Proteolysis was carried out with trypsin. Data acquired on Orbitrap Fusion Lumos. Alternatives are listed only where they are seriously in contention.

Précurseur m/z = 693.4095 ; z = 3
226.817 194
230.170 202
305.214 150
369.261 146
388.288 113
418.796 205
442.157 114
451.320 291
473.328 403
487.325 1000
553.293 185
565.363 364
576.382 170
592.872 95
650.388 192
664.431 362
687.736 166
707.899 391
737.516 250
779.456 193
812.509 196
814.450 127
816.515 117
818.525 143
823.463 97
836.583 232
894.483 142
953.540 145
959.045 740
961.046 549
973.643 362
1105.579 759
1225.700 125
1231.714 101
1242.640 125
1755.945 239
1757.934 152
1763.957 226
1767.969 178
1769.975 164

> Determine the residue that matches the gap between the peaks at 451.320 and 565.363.
For a gap of 114.043, the match is asparagine (N), with residue mass 114.043.

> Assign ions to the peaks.
451.32 y1+ +K[+304.2071] | 565.36 y2+ +N | 664.43 y3+ +V | 779.46 y4+ +D | 894.48 y5+ +D | 1105.58 y7+ +PN | 553.29 y7++ | 1242.64 y8+ +H | 737.52 b1+ +[+304.2071]-K[+304.2071] | 369.26 b1++ | 836.58 b2+ +V | 418.80 b2++ | 973.64 b3+ +H | 487.33 b3++ | 592.87 b5++ +PN | 650.39 b6++ +D | 707.90 b7++ +D | 814.45 b9++ +VN | 687.74 precursor-NH3+++ | 442.16 int. PNDD | 305.21 tag ion

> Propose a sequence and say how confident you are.
  [+304.2071]-K[+304.2071]VHPNDDVNK[+304.2071], 99%

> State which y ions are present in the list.
y1, y2, y3, y4, y5, y7 and y8.

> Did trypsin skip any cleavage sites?
The missed-cleavage count is 1, with no cut after K1.

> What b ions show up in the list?
b1, b2, b3, b5, b6, b7 and b9.